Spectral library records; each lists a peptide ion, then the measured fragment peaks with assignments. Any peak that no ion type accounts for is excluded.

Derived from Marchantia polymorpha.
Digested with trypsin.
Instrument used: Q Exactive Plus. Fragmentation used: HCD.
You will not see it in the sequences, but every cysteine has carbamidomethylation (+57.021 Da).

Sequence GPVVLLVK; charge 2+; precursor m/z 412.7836
127.086 [1000] a2 / 129.102 [118] y1-18 / 130.086 [128] y1-17 / 147.112 [269] y1
155.081 [876] b2 / 169.133 [119] int. PV-28 / 171.149 [77] int. VV-28 / 185.165 [48] int. VL-28
197.128 [79] int. PV / 199.144 [99] int. VV / 213.158 [134] int. VL / 226.154 [133] a3
227.175 [64] int. LL / 229.154 [38] y2-17 / 246.181 [229] y2 / 254.149 [175] b3
312.227 [187] int. VVL / 326.242 [240] int. VLL / 359.264 [168] y3 / 384.272 [208] y7^2+
425.309 [154] int. VVLL / 472.350 [206] y4 / 571.416 [562] y5 / 670.484 [532] y6
Conf.: confident, 99%

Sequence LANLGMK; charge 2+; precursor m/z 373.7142
129.102 [336] y1-18 / 130.086 [270] y1-17 / 147.112 [872] y1 / 157.133 [575] a2
185.128 [287] b2 / 278.153 [130] y2 / 285.154 [173] int. NLG / 299.171 [75] b3
335.173 [333] y3 / 356.194 [102] int. ANLG / 448.257 [181] y4 / 545.273 [145] y5-17
562.301 [589] y5 / 616.309 [65] y6-17 / 633.337 [1000] y6
Conf.: confident, 99%

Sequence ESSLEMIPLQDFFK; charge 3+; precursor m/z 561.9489
101.071 [166] imm(Q) / 102.055 [88] a1 / 104.053 [250] imm(M) / 120.080 [438] imm(F)
129.101 [158] y1-18 / 130.086 [69] y1-17 / 147.112 [175] y1 / 183.149 [275] int. IP-28
201.122 [94] int. SL / 211.142 [171] int. IP / 243.133 [139] int. LE / 244.092 [158] int. QD
261.089 [133] int. EM / 286.102 [98] b3-18 / 294.180 [105] y2 / 312.151 [84] int. SLE-18
330.164 [150] int. SLE / 339.202 [113] int. PLQ / 374.174 [86] int. LEM / 399.184 [226] b4-18
417.195 [102] b4 / 441.246 [185] y3 / 447.738 [569] y7^2+ / 528.230 [251] b5-18
546.239 [202] b5 / 556.269 [160] y4 / 667.303 [120] y5-17 / 677.276 [100] b6
684.328 [280] y5 / 797.413 [274] y6 / 894.467 [1000] y7
Conf.: confident, 99%

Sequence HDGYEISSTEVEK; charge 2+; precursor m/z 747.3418
101.107 [113] imm(K) / 102.055 [211] imm(E) / 110.071 [1000] imm(H) / 129.102 [506] y1-18
130.085 [124] y1-17 / 147.111 [443] y1 / 253.092 [850] b2 / 258.142 [258] y2-18
276.152 [292] y2 / 310.113 [145] b3 / 602.213 [265] b5 / 715.293 [203] b6
738.330 [363] precursor-18^2+ / 779.369 [241] y7 / 892.441 [125] y8 / 1021.487 [169] y9
1119.439 [217] b10 / 1218.513 [178] b11 / 1241.552 [338] y11 / 1356.574 [292] y12
Conf.: confident, 99%